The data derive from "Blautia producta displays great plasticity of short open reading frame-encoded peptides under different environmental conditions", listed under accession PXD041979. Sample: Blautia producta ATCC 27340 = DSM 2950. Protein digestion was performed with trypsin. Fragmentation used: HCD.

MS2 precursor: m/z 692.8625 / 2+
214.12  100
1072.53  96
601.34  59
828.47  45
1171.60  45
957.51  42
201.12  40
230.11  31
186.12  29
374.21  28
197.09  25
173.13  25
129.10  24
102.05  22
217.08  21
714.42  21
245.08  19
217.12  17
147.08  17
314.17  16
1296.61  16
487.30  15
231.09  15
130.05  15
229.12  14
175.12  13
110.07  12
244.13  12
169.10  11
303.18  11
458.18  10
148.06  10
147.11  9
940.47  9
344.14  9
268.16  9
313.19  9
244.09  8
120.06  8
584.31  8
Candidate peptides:
1) VNVDENINLAQR: 0.99
Modified residues: none
Formula: C57H97N19O21
Calculated monoisotopic mass: 1383.7106 Da
Error: -0.1 ppm
Explained intensity: 67%
Bond coverage: 10 of 11
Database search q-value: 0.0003
Protein match: Thioredoxin (trxA_2, A0ABZ0UIK1)
Organism: Blautia producta
Precursor neutral mass: 1383.710 Da
Fragment assignments: E immonium at 102.05, y1 at 175.12, a2 at 186.12, b2-17 at 197.09, b2 at 214.12, DE-28 internal at 217.08, EN internal at 244.09, DE internal at 245.08, y2 at 303.18, b3 at 313.19, VDE internal at 344.14, y3 at 374.21, NVDE internal at 458.18, y4 at 487.30, y5-17 at 584.31, y5 at 601.34, y6 at 714.42, y7 at 828.47, y8 at 957.51, y9 at 1072.53, y10 at 1171.60